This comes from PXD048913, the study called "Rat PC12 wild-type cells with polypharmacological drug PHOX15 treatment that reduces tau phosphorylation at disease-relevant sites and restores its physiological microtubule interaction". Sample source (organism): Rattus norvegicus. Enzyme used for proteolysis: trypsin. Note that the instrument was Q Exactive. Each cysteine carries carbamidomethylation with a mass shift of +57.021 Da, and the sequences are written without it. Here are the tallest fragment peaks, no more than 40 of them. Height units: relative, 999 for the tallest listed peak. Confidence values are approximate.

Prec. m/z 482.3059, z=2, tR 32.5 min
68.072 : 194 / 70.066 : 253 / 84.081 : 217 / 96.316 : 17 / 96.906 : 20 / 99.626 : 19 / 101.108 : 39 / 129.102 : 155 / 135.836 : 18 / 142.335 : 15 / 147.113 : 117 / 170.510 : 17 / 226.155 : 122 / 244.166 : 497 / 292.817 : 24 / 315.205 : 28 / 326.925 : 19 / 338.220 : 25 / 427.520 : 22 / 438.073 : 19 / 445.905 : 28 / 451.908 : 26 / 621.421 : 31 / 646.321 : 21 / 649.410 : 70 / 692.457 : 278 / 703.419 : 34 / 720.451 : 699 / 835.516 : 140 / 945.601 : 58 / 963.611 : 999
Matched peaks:
70.066	P immonium
84.081	K-NH3 immonium
101.108	a1
129.102	y1-H2O
147.113	y1
226.155	b2
244.166	y2
315.205	y3
621.421	a6
649.410	b6
692.457	a7
703.419	b7-NH3
720.451	b7
835.516	y8
963.611	precursor
Possible sequences:
1) KPRPVAAPK - 0.90
Calculated monoisotopic mass: 962.6025 Da; Error: -5.5 ppm; Neutral mass: 962.597 Da; Order not fixed by the main ion series: R3-A6